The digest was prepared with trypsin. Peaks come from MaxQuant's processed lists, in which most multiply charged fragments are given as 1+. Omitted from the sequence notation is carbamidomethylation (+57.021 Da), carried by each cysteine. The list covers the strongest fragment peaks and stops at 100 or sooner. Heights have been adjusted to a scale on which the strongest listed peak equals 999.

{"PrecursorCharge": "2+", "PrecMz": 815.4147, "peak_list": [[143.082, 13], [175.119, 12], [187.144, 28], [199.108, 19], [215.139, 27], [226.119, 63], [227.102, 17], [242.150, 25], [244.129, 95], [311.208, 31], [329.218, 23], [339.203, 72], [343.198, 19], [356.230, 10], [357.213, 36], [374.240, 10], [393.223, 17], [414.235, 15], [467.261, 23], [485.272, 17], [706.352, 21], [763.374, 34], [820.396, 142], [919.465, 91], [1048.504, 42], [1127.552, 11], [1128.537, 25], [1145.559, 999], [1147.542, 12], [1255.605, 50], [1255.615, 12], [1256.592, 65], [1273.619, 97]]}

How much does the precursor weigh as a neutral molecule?
Mass (neutral) 1628.815 Da, computed as (m/z − 1.00728) × 2.

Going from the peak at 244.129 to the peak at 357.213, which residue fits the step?
The gap is 113.084, which matches leucine or isoleucine (L/I), residue mass 113.084.

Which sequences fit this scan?
AATLQPEVGGPSEAFR
Certainty: near certain
Other candidates: n/a

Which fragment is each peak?
143.082 b2, 175.119 y1, 187.144 internal TL-CO, 199.108 internal PE-CO, 215.139 internal TL, 226.119 b3-H2O, 227.102 internal PE, 242.150 internal LQ, 244.129 b3, 329.218 a4, 339.203 b4-H2O, 343.198 internal TLQ, 357.213 b4, 393.223 y3, 414.235 internal ATLQ, 467.261 b5-H2O, 485.272 b5, 706.352 y6, 763.374 y7, 820.396 y8, 919.465 y9, 1048.504 y10, 1127.552 y11-H2O, 1128.537 y11-NH3, 1145.559 y11, 1255.605 y12-H2O, 1256.592 y12-NH3, 1273.619 y12

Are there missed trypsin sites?
No missed sites.

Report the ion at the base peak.
Ion y11 is the peak at m/z 1145.559: the last 11 residues (PEVGGPSEAFR), charge 1+.

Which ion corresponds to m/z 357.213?
Assignment for m/z 357.213: b4, i.e. the first 4 residues (AATL), charge 1+.

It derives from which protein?
Nuclear pore complex protein Nup160 (LOC113501404, A0A7E5WC87, Trichoplusia ni), residues 733 to 748.